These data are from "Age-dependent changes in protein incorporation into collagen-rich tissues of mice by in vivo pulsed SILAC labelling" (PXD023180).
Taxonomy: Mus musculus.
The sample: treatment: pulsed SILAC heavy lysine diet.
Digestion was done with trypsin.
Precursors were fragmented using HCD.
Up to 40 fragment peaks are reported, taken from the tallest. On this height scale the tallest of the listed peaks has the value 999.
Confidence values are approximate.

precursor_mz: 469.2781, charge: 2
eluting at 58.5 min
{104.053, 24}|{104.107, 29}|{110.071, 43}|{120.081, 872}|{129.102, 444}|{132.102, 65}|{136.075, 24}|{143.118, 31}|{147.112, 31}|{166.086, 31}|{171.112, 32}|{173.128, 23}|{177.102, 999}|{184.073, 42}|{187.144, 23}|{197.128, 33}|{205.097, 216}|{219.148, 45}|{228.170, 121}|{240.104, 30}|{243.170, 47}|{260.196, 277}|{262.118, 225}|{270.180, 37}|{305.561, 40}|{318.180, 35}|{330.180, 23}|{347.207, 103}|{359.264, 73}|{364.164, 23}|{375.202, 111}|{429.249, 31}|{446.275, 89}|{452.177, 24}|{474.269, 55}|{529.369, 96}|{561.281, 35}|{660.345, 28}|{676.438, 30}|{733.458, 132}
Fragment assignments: 120.081 Imm-F, 132.102 y1+, 143.118 internal-GL-CO, 171.112 internal-GL, 177.102 a2+, 205.097 b2+, 228.170 internal-VK, 243.170 y2-NH3+, 260.196 y2+, 262.118 b3+, 270.180 internal-GLV, 318.180 internal-FGL, 359.264 y3+, 375.202 internal-GFGL, 529.369 y5+, 561.281 b6-H2O+, 660.345 b7-H2O+, 676.438 y6+, 733.458 y7+
Likeliest peptide: GFGFGLVKL - 0.99
Matched intensity: 74%
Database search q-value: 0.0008
Species: Mus musculus
Observed mass: 936.542 Da
Cleavage: one end was not made by the enzyme
Order not fixed by the main ion series: G1-F2, G5-L6